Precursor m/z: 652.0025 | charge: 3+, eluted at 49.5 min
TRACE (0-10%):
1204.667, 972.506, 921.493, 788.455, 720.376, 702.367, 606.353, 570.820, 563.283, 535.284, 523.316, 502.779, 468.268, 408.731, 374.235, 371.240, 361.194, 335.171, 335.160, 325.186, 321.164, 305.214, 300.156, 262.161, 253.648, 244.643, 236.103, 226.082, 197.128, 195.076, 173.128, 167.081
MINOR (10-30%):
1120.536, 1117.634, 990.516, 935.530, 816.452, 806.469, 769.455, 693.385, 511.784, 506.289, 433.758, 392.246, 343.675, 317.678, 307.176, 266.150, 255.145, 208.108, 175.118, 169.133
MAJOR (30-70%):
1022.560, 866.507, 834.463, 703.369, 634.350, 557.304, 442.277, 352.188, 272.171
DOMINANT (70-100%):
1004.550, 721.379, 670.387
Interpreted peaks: 175.118 (y(1) +R); 272.171 (y(2) +P); 371.240 (y(3) +V); 442.277 (y(4) +A); 557.304 (y(5) +D); 670.387 (y(6) +L); 769.455 (y(7) +V); 866.507 (y(8) +P); 433.758 (y(8)++); 1120.536 (y(10) +SS[Phospho]); 392.246 (b(1) +[TMTpro]-S); 506.289 (b(2) +N); 634.350 (b(3) +Q); 721.379 (b(4) +S); 834.463 (b(5) +I); 921.493 (b(6) +S); 255.145 (y(2)-NH3); 935.530 (y(9)-H3PO4); 468.268 (y(9)-H3PO4++); 1022.560 (y(10)-H3PO4); 511.784 (y(10)-H3PO4++); 703.369 (b(4)-H2O); 816.452 (b(5)-H2O); 990.516 (b(7)-H3PO4); 606.353 (a(3)); 693.385 (a(4)); 806.469 (a(5)); 169.133 (int. PV-CO); 197.128 (int. PV); 300.156 (int. LDA); 305.214 (cleaved tag)
Proposed peptide: [TMTpro]-SNQSISS[Phospho]PVLDAVPR
Probability correct: 99%
Calculated monoisotopic mass: 1952.9893 Da | Cleavages seen: 14 of 14 | Protein's organism: Homo sapiens

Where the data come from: Species: Homo sapiens. Experimental condition: run type: fraction series; extract: Fe-NTA phosphopeptide enrichment; fraction: 23. For digestion, trypsin was used. Run on Orbitrap Ascend, fragmented with HCD.